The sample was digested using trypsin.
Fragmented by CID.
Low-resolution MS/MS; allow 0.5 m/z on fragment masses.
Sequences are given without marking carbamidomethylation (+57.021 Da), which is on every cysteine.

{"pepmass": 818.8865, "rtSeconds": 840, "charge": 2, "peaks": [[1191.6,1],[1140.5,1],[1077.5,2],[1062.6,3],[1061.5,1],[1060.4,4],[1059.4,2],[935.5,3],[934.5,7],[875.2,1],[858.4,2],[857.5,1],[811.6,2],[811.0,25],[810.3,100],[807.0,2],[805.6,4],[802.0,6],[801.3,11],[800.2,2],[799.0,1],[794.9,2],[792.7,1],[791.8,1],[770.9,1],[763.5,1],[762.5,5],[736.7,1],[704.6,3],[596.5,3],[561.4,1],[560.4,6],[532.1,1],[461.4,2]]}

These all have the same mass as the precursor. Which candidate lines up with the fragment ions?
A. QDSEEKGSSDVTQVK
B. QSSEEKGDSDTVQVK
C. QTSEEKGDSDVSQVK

(C)
Ion types: b and y; matched: 1 for A, 2 for B and 11 for C.

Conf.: confident, 99%
Fragment ions: 461.4 [y4] | 560.4 [y5] | 762.5 [y7] | 1062.6 [y10] | 596.5 [y11²⁺] | 704.6 [y13²⁺] | 1077.5 [b10] | 858.4 [b8-NH3] | 1060.4 [b10-NH3] | 810.3 [parent-H2O²⁺] | 561.4 [y5 isotope] | 763.5 [y7 isotope] | 1061.5 [b10-NH3 isotope]